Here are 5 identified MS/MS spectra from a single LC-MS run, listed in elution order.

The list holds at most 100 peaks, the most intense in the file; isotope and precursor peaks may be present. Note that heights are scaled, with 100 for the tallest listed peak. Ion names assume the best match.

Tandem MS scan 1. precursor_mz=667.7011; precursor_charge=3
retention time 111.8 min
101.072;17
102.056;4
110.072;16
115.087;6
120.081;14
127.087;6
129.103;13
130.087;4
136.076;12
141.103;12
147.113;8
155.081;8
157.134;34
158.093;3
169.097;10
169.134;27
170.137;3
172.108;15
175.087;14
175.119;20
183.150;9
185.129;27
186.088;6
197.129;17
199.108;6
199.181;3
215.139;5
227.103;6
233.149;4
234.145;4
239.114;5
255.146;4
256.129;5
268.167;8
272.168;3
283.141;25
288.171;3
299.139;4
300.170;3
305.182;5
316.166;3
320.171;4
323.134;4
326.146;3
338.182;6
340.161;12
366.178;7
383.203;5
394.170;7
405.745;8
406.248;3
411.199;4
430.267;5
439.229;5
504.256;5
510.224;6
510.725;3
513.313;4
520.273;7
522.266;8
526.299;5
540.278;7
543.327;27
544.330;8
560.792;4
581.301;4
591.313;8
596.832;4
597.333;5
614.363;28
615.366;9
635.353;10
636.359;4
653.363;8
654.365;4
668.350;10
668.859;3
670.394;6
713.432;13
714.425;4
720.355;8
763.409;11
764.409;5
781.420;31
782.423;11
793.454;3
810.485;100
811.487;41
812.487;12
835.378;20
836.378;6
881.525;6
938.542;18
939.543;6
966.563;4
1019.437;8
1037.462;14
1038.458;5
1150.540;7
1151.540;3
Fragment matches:
175.119,y1 +R
543.327,y5
272.168,y5^2
614.363,y6 +A
713.432,y7 +V
810.485,y8 +P
405.745,y8^2
881.525,y9 +A
938.542,y10 +G
338.182,b3 +ISH
439.229,b4 +T
540.278,b5 +T
653.363,b6 +L
781.420,b7 +Q
560.792,b11^2
158.093,y1-17
526.299,y5-17
597.333,y6-17
793.454,y8-17
320.171,b3-18
522.266,b5-18
635.353,b6-18
763.409,b7-18
256.129,int(APS)
268.167,int(APV)
283.141,int(QPG)
326.146,int(SHT)
340.161,int(HTT)
411.199,int(QPGQ)
101.072,Imm-Q
110.072,Imm-H
406.248,y8^2 13C
544.330,y5 13C
615.366,y6 13C
636.359,b6-18 13C
654.365,b6 13C
764.409,b7-18 13C
782.423,b7 13C
811.487,y8 13C
812.487,y8 13C2
939.543,y10 13C
Peptide: ISHTTLQPGQGAPVAPSAIR, 0.99
Molecular formula: C87H145N27O27
Backbone bonds with an ion: 12 of 19
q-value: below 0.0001
Source protein: Oxidoreductase, FAD/FMN dependent (L490_1540, A0ABR4R986)
Species: Bordetella bronchiseptica

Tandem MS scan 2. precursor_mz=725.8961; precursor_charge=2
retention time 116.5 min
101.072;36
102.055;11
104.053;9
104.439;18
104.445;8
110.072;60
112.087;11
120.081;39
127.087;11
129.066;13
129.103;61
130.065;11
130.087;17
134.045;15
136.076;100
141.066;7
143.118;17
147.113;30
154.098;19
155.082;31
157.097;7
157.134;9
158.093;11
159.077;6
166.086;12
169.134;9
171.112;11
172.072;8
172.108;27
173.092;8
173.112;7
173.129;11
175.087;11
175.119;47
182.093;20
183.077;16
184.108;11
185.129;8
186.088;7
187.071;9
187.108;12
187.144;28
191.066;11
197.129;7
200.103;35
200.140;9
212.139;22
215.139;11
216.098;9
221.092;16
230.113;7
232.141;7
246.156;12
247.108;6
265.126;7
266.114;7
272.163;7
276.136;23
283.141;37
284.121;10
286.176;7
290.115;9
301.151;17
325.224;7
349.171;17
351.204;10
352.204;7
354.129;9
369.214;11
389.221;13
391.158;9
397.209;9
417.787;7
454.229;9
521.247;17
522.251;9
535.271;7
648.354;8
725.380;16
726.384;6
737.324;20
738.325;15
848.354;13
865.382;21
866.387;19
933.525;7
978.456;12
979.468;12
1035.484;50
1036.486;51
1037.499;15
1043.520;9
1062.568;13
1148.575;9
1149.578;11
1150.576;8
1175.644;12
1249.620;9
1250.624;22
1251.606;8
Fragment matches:
147.113,y1 +K
349.171,y3 +SD
535.271,y5 +SV
648.354,y6 +L
933.525,y9 +TAL
1062.568,y10 +E
1175.644,y11 +I
276.136,b2 +M(ox)K
389.221,b3 +I
129.103,y1-18
130.087,y1-17
212.139,b2-64
325.224,b3-64
102.055,Imm-E
104.053,Imm-M
Peptide: M(ox)KIETALLSVSDK, 0.90
Molecular formula: C62H111N15O22S
Backbone bonds with an ion: 7 of 12
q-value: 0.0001
Source protein: Bifunctional purine biosynthesis protein PurH (purH, A0ABR4RB19)
Species: Bordetella bronchiseptica

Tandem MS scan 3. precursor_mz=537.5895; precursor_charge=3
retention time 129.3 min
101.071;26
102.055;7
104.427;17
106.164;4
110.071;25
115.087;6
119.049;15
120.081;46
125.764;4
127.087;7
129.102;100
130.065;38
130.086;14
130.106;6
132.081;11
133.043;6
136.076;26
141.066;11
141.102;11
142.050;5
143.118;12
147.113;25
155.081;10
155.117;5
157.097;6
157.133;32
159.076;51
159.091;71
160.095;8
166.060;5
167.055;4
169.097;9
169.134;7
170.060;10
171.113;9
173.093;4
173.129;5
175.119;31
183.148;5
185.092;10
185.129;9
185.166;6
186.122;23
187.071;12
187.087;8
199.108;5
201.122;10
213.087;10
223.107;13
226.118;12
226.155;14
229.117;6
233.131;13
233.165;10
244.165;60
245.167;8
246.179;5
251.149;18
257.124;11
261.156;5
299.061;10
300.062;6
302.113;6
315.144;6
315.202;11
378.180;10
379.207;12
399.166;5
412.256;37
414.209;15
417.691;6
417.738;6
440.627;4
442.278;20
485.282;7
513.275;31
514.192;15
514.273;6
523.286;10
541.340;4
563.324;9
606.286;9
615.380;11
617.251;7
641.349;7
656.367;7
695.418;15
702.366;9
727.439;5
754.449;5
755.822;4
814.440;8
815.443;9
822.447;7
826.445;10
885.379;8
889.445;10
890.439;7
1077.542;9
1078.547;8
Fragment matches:
147.113,y1 +K
244.165,y2 +P
315.202,y3 +A
412.256,y4 +P
187.071,b2 +DA
885.379,b8
129.102,y1-18
130.086,y1-17
226.155,y2-18
523.286,y5-17
226.118,b5-18^2
159.076,a2
399.166,int(PDW)
514.192,int(PDWD)
101.071,Imm-Q
159.091,Imm-W
130.106,y1-18 13C
160.095,Imm-W 13C
245.167,y2 13C
Peptide: DAGKPDWDWQPAPK, 0.90
Molecular formula: C74H103N19O22
Backbone bonds with an ion: 6 of 13
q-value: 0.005
Source protein: Polyribonucleotide nucleotidyltransferase (pnp, Q7WCQ0)
Species: Bordetella bronchiseptica
Probably co-isolated: RGAEVPIPTDVVC(cam)AK, 3+, precursor 537.96. Ions: y3 378.180, b4 414.209, b5 513.275, y8 889.445

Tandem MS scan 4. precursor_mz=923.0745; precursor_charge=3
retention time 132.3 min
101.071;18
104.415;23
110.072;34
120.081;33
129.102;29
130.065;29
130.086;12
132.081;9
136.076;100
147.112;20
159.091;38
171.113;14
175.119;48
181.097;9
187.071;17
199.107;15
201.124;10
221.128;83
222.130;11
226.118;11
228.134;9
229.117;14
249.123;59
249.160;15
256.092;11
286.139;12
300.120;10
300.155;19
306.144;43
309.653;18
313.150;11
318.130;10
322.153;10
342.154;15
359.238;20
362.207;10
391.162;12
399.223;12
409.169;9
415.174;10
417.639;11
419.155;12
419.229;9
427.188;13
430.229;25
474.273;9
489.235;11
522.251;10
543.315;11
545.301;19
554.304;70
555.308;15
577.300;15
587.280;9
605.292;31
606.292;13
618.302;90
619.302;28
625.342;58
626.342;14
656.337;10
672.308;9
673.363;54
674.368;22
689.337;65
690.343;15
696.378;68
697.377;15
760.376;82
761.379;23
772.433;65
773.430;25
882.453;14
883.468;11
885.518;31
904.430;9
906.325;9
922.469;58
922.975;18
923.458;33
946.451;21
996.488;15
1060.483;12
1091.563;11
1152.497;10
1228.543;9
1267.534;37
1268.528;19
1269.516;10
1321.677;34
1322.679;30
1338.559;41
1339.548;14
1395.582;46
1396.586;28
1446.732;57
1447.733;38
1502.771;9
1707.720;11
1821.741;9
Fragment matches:
175.119,y1 +R
322.153,y2 +M(ox)
618.302,y5 +PQA
309.653,y5^2
689.337,y6 +A
760.376,y7 +A
946.451,y8 +W
1060.483,y9 +N
249.123,b2 +TF
362.207,b3 +I
1152.497,b9
1267.534,b10 +D
1338.559,b11 +A
1395.582,b12 +G
1707.720,b15 +PTN
554.304,y5-64
625.342,y6-64
672.308,y6-17
696.378,y7-64
882.453,y8-64
221.128,a2
226.118,int(AGP)
313.150,int(PTN)
415.174,int(NNW)
101.071,Imm-Q
120.081,Imm-F
159.091,Imm-W
222.130,a2 13C
555.308,y5-64 13C
619.302,y5 13C
626.342,y6-64 13C
690.343,y6 13C
697.377,y7-64 13C
761.379,y7 13C
1268.528,b10 13C
1396.586,b12 13C
Peptide: TFIC(cam)SEREEDAGPTNNWAAPQAM(ox)R, 0.99
Molecular formula: C115H175N35O41S2
Backbone bonds with an ion: 13 of 23
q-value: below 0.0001
Source protein: Phosphoenolpyruvate carboxykinase [GTP] (pckG, Q7WJQ9)
Species: Bordetella bronchiseptica

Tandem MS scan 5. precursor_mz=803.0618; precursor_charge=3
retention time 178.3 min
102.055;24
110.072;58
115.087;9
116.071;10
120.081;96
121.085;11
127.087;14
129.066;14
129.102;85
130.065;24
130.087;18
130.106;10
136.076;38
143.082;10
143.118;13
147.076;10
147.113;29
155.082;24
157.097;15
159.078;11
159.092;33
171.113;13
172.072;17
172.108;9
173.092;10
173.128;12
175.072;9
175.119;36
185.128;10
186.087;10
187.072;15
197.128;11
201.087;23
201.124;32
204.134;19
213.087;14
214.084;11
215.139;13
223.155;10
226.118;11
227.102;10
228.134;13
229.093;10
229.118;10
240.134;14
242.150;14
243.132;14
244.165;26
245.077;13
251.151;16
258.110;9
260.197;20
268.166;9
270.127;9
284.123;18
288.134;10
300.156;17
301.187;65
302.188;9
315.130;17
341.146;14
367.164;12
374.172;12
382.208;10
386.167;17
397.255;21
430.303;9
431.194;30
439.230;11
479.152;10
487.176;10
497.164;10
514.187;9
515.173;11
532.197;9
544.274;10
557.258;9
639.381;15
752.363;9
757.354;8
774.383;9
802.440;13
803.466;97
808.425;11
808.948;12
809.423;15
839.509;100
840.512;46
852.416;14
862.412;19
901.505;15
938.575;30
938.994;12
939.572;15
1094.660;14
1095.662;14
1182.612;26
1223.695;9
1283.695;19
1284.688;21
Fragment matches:
147.113,y1 +K
260.197,y2 +I
397.255,y3 +H
639.381,y5 +EI
901.505,y7 +YV
1283.695,y11
175.072,b2 +SS
532.197,b6
129.102,y1-18
130.087,y1-17
214.084,b3-18
514.187,b6-18
515.173,b6-17
147.076,a2
102.055,Imm-E
110.072,Imm-H
136.076,Imm-Y
130.106,y1-18 13C
1284.688,y11 13C
Peptide: SSGNGEPGINGGPPGDLYVEIHIK, 0.90
Molecular formula: C105H163N29O36
Backbone bonds with an ion: 8 of 23
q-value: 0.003
Source protein: Chaperone protein DnaJ (dnaJ, Q7WGI5)
Species: Bordetella bronchiseptica

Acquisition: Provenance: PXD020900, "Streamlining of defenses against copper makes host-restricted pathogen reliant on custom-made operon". The sample was taken from Bordetella bronchiseptica. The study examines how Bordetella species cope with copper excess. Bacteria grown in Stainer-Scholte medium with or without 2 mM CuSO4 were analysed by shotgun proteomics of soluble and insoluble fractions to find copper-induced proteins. Sample details: material: cells; medium: Stainer-Scholte medium. Digest: trypsin. Instrument | Q Exactive.